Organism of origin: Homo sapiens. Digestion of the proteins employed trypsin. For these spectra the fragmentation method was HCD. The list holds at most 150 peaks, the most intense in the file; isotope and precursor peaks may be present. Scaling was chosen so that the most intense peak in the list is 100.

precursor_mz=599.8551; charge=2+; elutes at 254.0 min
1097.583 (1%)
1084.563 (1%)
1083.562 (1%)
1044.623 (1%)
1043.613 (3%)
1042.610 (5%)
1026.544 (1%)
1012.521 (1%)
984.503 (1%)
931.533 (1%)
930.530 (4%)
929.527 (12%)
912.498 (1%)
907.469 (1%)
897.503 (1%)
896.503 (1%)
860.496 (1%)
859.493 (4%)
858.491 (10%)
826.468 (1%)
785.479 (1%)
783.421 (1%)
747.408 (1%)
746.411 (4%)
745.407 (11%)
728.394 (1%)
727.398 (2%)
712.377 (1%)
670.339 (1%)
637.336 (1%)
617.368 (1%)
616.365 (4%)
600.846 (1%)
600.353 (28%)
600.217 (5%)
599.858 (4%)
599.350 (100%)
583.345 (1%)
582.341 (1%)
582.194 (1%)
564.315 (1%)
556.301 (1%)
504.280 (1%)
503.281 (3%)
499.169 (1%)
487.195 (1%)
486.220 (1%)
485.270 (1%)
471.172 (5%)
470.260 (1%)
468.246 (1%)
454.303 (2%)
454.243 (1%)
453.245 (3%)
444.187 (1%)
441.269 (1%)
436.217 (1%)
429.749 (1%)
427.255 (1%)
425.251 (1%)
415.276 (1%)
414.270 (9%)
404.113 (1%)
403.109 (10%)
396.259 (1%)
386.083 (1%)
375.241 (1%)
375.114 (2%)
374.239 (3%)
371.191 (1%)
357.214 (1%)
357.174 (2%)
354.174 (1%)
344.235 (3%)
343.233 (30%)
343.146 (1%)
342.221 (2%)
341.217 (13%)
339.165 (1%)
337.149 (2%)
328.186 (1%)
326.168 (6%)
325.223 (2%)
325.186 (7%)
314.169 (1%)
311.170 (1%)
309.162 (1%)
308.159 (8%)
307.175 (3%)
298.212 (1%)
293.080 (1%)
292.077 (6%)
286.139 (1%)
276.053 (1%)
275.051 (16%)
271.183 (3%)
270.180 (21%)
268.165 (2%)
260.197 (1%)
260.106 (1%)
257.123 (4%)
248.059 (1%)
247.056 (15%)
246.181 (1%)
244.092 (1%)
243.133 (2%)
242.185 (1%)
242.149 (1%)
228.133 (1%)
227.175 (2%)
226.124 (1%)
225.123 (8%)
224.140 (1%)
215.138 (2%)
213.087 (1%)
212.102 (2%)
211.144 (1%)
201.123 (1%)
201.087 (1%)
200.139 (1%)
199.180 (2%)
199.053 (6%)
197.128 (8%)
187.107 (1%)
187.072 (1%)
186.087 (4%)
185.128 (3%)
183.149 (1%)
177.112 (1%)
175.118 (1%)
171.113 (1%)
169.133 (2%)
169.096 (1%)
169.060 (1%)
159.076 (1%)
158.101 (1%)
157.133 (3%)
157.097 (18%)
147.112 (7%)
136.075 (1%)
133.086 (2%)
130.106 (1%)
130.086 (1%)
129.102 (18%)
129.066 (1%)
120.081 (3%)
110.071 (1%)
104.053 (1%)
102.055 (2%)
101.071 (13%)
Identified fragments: 147.112 (y1), 260.197 (y2), 374.239 (y3), 503.281 (y4), 616.365 (y5), 745.407 (y6), 858.491 (y7), 429.749 (y7++), 929.527 (y8), 1042.610 (y9), 157.097 (b1), 270.180 (b2), 341.217 (b3), 454.303 (b4), 583.345 (b5), 130.086 (y1-NH3), 357.214 (y3-NH3), 485.270 (y4-H2O), 727.398 (y6-H2O), 912.498 (y8-NH3), 129.102 (a1), 242.185 (a2), 599.858 (parent++), 298.212 (internal LAI), 314.169 (internal AIE), 339.165 (internal LEN-H2O), 357.174 (internal LEN), 427.255 (internal LAIE), 470.260 (internal LENL), 486.220 (internal ELEN), 102.055 (Imm-E), 130.106 (a1 13C), 158.101 (b1 13C), 271.183 (b2 13C), 342.221 (b3 13C), 375.241 (y3 13C), 504.280 (y4 13C), 617.368 (y5 13C), 746.411 (y6 13C), 747.408 (y6 13C2), 859.493 (y7 13C), 860.496 (y7 13C2), 930.530 (y8 13C), 931.533 (y8 13C2), 1043.613 (y9 13C), 1044.623 (y9 13C2)
Proposed peptide: (carb)-ILAIELENLK, probability 0.99
Modifications: carbamylation on the N-terminus | Formula: C54H95N13O17 | Protein: Shootin-1 (SHTN1, A0MZ66) | Protein's organism: Homo sapiens | Precursor neutral mass: 1197.696 Da | Stretches of unproven order: none